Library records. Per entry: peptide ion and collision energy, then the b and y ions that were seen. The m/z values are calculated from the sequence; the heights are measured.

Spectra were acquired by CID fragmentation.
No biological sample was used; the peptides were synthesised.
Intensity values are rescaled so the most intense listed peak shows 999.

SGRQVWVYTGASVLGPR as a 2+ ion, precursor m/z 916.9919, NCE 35
272.1717	10	y2
301.1619	110	b3
329.1932	40	y3
429.2205	50	b4
442.2773	60	y4
528.2889	70	b5
539.2775	20	b9++
541.3456	50	y5
567.7881	20	b10++
603.3067	20	b11++
628.3777	80	y6
646.8228	20	b12++
653.3511	30	y12++
699.4148	70	y7
702.8853	10	y13++
714.3682	140	b6
752.8990	20	b14++
756.4363	250	y8
781.4097	10	b15++
813.4366	230	b7
829.9361	20	b16++
844.9652	130	y15++
857.4839	360	y9
873.4759	50	y16++
976.4999	170	b8
1020.5472	999	y10
1077.5476	70	b9
1119.6157	689	y11
1134.5691	40	b10
1205.6062	80	b11
1292.6382	90	b12
1305.6949	879	y12
1391.7067	170	b13
1404.7634	300	y13
1504.7906	270	b14
1532.8220	330	y14
1561.8121	160	b15
1658.8649	60	b16

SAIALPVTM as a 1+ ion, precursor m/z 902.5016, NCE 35
343.1976	50	b4
447.2272	999	y4
456.2816	180	b5
553.3344	30	b6
560.3112	120	y5
631.3484	60	y6
652.4028	160	b7
744.4324	30	y7
753.4505	310	b8

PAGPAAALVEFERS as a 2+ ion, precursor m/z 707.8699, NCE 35
226.1186	70	b3
262.1510	50	y2
323.1714	60	b4
391.1936	60	y3
394.2085	160	b5
465.2456	360	b6
536.2827	220	b7
538.2620	290	y4
595.3142	130	y11++
623.8250	130	y12++
649.3668	270	b8
655.3486	480	b13++
659.3435	20	y13++
667.3046	549	y5
748.4352	180	b9
766.3730	689	y6
877.4778	120	b10
879.4570	709	y7
950.4942	999	y8
1021.5313	360	y9
1024.5463	40	b11
1092.5684	80	y10
1153.5887	40	b12
1189.6212	250	y11
1246.6426	410	y12
1317.6797	90	y13

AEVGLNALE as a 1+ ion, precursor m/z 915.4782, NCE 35
357.1768	15	b4
446.2245	77	y4
470.2609	46	b5
559.3086	46	y5
584.3038	169	b6
616.3301	123	y6
655.3409	707	b7
715.3985	476	y7
768.4250	999	b8

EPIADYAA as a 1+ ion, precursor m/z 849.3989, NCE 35
324.1554	34	y3
340.1867	17	b3
411.2238	52	b4
439.1823	17	y4
510.2195	69	y5
526.2507	86	b5
623.3035	52	y6
689.3141	740	b6
720.3563	17	y7
760.3512	999	b7

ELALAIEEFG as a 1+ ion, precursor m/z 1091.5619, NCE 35
427.2551	10	b4
498.2922	70	b5
594.2770	30	y5
611.3763	120	b6
665.3141	20	y6
740.4189	130	b7
778.3981	30	y7
849.4352	30	y8
869.4615	430	b8
1016.5299	999	b9